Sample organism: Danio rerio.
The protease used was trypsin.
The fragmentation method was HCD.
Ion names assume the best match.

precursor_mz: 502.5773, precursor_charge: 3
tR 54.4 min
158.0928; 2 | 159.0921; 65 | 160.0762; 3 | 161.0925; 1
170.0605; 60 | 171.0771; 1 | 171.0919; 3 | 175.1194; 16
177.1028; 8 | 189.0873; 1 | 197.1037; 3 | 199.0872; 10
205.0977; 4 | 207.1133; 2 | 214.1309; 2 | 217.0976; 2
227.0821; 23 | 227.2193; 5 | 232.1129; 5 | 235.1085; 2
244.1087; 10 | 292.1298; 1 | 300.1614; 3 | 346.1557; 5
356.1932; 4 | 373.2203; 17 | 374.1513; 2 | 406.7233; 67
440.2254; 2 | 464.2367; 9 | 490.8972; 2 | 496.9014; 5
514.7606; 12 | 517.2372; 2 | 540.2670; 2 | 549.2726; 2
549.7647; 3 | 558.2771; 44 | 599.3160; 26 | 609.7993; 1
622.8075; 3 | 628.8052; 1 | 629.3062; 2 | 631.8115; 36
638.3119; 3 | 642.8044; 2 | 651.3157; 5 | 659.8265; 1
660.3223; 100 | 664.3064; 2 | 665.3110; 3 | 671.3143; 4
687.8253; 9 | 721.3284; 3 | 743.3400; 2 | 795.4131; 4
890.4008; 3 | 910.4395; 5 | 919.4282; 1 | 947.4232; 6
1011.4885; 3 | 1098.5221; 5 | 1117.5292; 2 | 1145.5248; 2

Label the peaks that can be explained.
175.1194 is y1+; 373.2203 is y3+; 599.3160 is y5+; 300.1614 is y5++; 406.7233 is y7++; 464.2367 is y8++; 514.7606 is y9++; 558.2771 is y10++; 631.8115 is y11++; 660.3223 is y12++; 244.1087 is b2+; 158.0928 is y1-NH3+; 356.1932 is y3-NH3+; 795.4131 is y7-NH3+; 910.4395 is y8-NH3+; 1011.4885 is y9-NH3+; 1098.5221 is y10-NH3+; 549.2726 is y10-H2O++; 549.7647 is y10-NH3++; 622.8075 is y11-H2O++; 651.3157 is y12-H2O++; 496.9014 is precursor-NH3+++; 161.0925 is ST-CO internal; 171.0771 is ST-H2O internal; 177.1028 is GF-CO internal; 189.0873 is ST internal; 205.0977 is GF internal; 207.1133 is FS-CO internal; 214.1309 is GR internal; 217.0976 is FS-H2O internal; 235.1085 is FS internal; 292.1298 is GFS internal; 440.2254 is GRPE internal; 159.0921 is imm. W

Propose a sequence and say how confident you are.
{"WGFSTN[Deamidated]GRPEPTR": "almost certain"}

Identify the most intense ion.
That peak, m/z 660.3223, is y12++: the last 12 residues (GFSTNGRPEPTR), charge 2+.

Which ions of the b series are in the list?
b2.